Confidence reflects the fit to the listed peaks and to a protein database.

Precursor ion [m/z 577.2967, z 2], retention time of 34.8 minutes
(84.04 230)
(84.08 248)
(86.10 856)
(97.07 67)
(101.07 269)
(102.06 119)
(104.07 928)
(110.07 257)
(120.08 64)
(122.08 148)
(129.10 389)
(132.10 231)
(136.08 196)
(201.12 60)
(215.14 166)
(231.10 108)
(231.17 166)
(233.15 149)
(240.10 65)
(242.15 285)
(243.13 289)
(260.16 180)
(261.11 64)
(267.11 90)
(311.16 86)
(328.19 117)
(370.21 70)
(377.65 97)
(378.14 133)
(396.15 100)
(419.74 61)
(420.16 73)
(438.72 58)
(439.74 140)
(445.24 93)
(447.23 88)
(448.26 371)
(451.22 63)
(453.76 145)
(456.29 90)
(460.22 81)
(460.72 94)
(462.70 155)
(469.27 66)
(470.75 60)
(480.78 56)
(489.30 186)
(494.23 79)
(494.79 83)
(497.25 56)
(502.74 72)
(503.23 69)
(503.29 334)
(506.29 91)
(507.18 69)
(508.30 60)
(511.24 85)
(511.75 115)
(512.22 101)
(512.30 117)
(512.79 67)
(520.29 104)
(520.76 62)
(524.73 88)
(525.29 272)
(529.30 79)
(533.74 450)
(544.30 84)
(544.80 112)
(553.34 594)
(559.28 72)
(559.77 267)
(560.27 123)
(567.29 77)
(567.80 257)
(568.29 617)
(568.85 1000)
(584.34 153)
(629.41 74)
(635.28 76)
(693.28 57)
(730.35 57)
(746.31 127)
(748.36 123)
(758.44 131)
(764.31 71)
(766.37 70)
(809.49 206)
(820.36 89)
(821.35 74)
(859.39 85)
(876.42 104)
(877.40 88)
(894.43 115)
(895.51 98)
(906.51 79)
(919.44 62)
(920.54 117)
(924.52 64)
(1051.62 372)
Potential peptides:
1. EEHEKLQQL [confident, 99%]
Monoisotopic mass: 1152.5775 Da
Precursor error: +1.2 ppm
Matched intensity: 35%
Cleavages seen: 6 of 8
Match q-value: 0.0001
From protein: Ribosomal RNA processing protein 36 homolog (RRP36, Q96EU6)
Position in protein: 163-171
Annotated peaks:
| m/z | ion |
|---|---|
| 84.04 | immonium E-H2O |
| 84.08 | immonium K-NH3 |
| 86.10 | immonium L/I |
| 101.07 | immonium Q |
| 102.06 | a1 |
| 110.07 | immonium H |
| 132.10 | y1 |
| 231.10 | a2 |
| 242.15 | y2-H2O |
| 243.13 | y2-NH3 |
| 260.16 | y2 |
| 370.21 | y3-H2O |
| 378.14 | b3-H2O |
| 396.15 | b3 |
| 439.74 | y7-NH3^2+ |
| 448.26 | y7^2+ |
| 502.74 | b8-H2O^2+ |
| 503.23 | b8-NH3^2+ |
| 507.18 | b4-H2O |
| 511.75 | b8^2+ |
| 568.29 | precursor-H2O^2+ |
| 629.41 | y5 |
| 635.28 | b5-H2O |
| 748.36 | b6-H2O |
| 758.44 | y6 |
| 766.37 | b6 |
| 876.42 | b7-H2O |
| 877.40 | b7-NH3 |
| 894.43 | b7 |
| 895.51 | y7 |

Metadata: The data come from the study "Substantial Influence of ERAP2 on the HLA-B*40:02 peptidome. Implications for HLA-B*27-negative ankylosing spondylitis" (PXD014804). The biological source of the sample is Homo sapiens. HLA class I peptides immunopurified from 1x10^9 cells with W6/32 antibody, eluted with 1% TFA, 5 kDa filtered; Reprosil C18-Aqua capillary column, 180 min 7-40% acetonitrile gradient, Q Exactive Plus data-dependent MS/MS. A protease was not used on the sample before the peptides were measured. Fragmentation | HCD.